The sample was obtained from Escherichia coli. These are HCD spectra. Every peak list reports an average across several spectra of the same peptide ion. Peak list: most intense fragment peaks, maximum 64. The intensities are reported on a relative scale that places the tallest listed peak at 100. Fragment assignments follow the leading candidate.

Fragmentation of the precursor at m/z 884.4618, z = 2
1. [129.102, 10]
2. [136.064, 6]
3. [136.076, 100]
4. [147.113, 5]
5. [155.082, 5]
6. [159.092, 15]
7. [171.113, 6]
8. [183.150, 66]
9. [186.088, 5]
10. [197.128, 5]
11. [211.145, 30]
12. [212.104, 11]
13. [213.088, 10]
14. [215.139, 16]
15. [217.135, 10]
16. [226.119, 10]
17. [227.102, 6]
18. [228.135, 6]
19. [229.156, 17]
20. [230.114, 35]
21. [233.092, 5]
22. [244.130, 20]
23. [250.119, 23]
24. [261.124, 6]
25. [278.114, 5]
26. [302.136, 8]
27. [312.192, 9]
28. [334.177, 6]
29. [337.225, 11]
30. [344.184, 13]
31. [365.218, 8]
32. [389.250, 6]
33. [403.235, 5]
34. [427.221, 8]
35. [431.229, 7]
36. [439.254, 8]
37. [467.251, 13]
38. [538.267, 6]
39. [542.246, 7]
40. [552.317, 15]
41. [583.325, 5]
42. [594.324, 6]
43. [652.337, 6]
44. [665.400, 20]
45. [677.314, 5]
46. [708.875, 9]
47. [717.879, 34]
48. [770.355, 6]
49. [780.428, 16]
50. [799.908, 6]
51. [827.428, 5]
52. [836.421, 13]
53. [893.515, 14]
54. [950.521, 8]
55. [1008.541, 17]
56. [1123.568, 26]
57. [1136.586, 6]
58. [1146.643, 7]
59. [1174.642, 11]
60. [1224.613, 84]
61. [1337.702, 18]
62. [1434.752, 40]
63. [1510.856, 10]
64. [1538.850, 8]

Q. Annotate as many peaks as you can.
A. 389.250 (y3); 552.317 (y4); 665.400 (y5); 780.428 (y6); 893.515 (y7); 1008.541 (y8); 1123.568 (y9); 1224.613 (y10); 1337.702 (y11); 1434.752 (y12); 717.879 (y12++); 171.113 (b2); 334.177 (b3); 431.229 (b4); 708.875 (y12-H2O++); 403.235 (a4); 183.150 (internal PI-CO); 197.128 (internal IT-H2O); 211.145 (internal PI); 215.139 (internal IT); 261.124 (internal YP); 312.192 (internal PIT); 427.221 (internal PITD); 542.246 (internal PITDD); 136.076 (imm Y)

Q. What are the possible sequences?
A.
1. LGYPITDDLDIYTRL 99%